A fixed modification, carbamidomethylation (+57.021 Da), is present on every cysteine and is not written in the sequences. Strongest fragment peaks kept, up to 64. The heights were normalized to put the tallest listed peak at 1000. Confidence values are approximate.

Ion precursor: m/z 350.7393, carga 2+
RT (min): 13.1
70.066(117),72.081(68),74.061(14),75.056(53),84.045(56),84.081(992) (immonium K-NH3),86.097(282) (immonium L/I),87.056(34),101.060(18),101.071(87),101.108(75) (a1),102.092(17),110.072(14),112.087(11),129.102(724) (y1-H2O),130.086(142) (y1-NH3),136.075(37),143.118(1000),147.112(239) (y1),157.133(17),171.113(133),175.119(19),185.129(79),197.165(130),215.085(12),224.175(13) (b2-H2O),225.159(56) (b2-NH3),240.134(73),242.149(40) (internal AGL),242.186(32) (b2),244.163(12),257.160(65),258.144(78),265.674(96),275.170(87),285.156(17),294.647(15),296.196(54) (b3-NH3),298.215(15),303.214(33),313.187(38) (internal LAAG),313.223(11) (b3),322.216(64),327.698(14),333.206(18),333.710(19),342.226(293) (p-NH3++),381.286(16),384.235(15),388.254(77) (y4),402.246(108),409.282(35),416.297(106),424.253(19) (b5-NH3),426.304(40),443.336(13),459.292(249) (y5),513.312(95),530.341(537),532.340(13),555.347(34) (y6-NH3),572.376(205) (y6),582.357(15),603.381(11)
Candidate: KLAAGLK
Confidence: medium
Other possibilities: KIAAGLK, very low
Leucine and isoleucine cannot be told apart here.
Measured neutral mass: 699.464 Da

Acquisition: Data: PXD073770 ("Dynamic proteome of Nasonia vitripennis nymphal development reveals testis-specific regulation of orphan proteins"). Organism of origin: Nasonia vitripennis. Proteomic profiling of heads, legs and testes of Nasonia vitripennis males across four successive pupal stages (white, red-eyed white, bicolor, black nymph), with a focus on testis differentiation. Each tissue and stage was sampled as three independent pools of 64 wasps. Digestion: trypsin. Acquisition instrument: Q Exactive HF.